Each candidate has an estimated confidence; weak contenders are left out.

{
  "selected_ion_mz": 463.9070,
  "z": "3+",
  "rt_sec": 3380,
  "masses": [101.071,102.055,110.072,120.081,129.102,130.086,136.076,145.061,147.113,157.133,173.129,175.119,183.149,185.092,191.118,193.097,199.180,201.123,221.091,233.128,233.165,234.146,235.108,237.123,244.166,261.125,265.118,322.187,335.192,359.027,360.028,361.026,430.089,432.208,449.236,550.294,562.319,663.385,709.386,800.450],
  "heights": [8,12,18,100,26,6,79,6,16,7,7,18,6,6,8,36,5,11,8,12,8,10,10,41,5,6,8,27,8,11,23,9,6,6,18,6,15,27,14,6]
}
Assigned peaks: 120.081 = immonium F; 129.102 = y1-H2O; 130.086 = y1-NH3; 136.076 = immonium Y; 147.113 = y1; 173.129 = int(IS-CO); 185.092 = int(SP); 193.097 = a2; 201.123 = int(IS); 221.091 = b2; 233.128 = int(PY-CO); 234.146 = y2; 261.125 = int(PY); 335.192 = y3; 432.208 = y4-NH3; 449.236 = y4; 562.319 = y5; 709.386 = y6
Putative peptide: GYISPYFINTSK
Estimated probability: 0.99
Elemental formula: C66H96N14O19 | Theoretical neutral mass: 1388.6976 Da | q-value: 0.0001 | Source protein: 60 kDa heat shock protein, mitochondrial (HSPD1, P10809) | Organism: Homo sapiens | Order not fixed by the main ion series: G1-Y2, I3-Y6

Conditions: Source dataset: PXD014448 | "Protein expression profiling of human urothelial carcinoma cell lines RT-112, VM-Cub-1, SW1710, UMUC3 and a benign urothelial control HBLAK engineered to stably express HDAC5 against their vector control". The analysed material came from Homo sapiens. Experimental condition: strain: VM-CUB-1; material: cultured cells; genotype: empty vector control; health: urothelial carcinoma; medium: DMEM GlutaMAX with 10% fetal calf serum. The enzyme used for digestion was trypsin. Fragmentation: HCD; instrument: Q Exactive.